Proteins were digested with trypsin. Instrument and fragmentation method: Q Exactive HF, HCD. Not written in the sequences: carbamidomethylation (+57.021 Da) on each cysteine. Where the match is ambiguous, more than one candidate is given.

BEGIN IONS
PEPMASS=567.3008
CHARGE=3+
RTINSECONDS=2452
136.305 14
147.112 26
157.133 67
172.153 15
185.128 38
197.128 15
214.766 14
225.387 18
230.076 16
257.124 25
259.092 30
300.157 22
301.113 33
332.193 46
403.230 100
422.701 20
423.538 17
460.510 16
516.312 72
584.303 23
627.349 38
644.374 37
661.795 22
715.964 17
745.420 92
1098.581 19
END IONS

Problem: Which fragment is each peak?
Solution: 147.11 (y1 +K), 332.19 (y3 +GQ), 403.23 (y4 +A), 516.31 (y5 +I), 644.37 (y6 +Q), 745.42 (y7 +T), 185.13 (b2 +AL), 300.16 (b3 +D), 584.30 (b6 +NAV), 627.35 (y6-NH3), 1098.58 (y10-H2O), 157.13 (a2), 230.08 (int. DN), 257.12 (int. AGQ), 259.09 (int. EE), 301.11 (int. DNA)

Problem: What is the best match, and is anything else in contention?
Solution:
1) ALDNAVEELTQIAGQK | 0.99

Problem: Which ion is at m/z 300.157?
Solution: m/z 300.157 = b3; the first 3 residues (ALD), charge 1+.

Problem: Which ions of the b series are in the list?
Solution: b2, b3 and b6.

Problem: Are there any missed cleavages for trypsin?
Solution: None.